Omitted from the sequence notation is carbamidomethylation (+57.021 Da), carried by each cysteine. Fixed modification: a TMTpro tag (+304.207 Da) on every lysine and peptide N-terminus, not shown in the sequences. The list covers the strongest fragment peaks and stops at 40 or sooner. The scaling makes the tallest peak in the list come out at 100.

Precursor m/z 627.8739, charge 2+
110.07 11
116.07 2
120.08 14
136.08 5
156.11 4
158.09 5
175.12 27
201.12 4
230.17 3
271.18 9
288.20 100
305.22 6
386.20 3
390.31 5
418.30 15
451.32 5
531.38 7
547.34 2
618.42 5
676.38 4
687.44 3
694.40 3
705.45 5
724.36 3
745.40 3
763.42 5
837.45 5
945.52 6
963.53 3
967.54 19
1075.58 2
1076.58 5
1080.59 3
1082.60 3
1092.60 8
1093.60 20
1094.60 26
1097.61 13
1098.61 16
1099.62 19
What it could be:
1. LLSSFDLR - 99%
PTMs: only the fixed ones | Formula: C51[13C]7H96N12[15N]2O16 | Precursor error: +2.2 ppm | Bonds covered: 6 of 7 | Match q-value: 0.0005 | Precursor neutral mass: 1253.733 Da
Identified fragments: immonium F (120.08) | y1-NH3 (158.09) | y1 (175.12) | int(LS) (201.12) | y2-NH3 (271.18) | y2 (288.20) | intact tag (305.22) | y3-NH3 (386.20) | a1 (390.31) | b1 (418.30) | b2 (531.38) | b3 (618.42) | b4-H2O (687.44) | b4 (705.45) | y6 (724.36) | y7 (837.45) | b6 (967.54)

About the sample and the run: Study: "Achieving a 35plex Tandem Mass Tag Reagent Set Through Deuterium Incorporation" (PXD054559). Species of origin: Homo sapiens. Conditions of this sample: material: cells. The peptides come from proteins digested with trypsin. Note that fragmentation was by HCD.